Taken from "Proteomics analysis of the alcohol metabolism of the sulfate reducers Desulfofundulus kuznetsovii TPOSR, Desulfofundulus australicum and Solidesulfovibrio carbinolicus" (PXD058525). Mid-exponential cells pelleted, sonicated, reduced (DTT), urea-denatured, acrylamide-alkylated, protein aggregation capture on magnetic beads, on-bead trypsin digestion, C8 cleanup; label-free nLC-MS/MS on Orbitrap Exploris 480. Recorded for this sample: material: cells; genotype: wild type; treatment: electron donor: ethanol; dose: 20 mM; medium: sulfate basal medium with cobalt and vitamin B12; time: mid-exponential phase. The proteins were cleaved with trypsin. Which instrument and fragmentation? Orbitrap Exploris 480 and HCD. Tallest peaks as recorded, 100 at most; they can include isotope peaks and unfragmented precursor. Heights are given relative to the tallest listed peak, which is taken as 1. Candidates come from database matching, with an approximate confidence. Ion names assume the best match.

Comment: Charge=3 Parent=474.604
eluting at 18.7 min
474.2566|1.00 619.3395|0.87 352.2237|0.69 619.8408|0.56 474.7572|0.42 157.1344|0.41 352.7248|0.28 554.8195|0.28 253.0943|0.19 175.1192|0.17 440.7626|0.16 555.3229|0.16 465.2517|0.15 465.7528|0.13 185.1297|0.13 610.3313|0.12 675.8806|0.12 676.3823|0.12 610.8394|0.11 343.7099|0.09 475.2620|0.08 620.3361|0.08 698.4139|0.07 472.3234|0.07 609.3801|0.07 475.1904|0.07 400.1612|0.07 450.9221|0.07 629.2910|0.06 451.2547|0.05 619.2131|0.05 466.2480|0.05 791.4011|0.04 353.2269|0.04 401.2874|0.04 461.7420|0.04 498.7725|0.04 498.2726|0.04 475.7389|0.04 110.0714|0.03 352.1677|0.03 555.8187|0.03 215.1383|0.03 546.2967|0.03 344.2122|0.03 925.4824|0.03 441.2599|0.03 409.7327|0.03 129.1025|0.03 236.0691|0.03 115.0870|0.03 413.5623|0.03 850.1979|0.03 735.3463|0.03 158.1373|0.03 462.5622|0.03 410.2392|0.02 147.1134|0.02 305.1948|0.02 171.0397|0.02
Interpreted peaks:
- 110.0714: Imm-H
- 157.1344: a2
- 158.1373: a2 13C
- 175.1192: y1
- 185.1297: b2
- 253.0943: internal DH
- 305.1948: y5++
- 401.2874: y3
- 440.7626: y7++
- 441.2599: y7++ 13C
- 450.9221: y11+++
- 451.2547: y11+++ 13C
- 472.3234: y4
- 498.2726: y8++
- 498.7725: y8++ 13C
- 546.2967: y9-NH3++
- 554.8195: y9++
- 555.3229: y9++ 13C
- 609.3801: y5
- 610.3313: y10-H2O++
- 619.3395: y10++
- 619.8408: y10++ 13C
- 675.8806: y11++
- 676.3823: y11++ 13C
Possible peptides:
* ALELN[+0.9840]RDHALIR - 0.99
Monoisotopic mass: 1420.7787 Da
Intensity explained: 49%
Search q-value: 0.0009
Protein: Chaperone protein HtpG (htpG, A0A4P6HHB8)
Residues: 572-583
Observed mass: 1420.790 Da
Residues the ladder does not order: R6-D7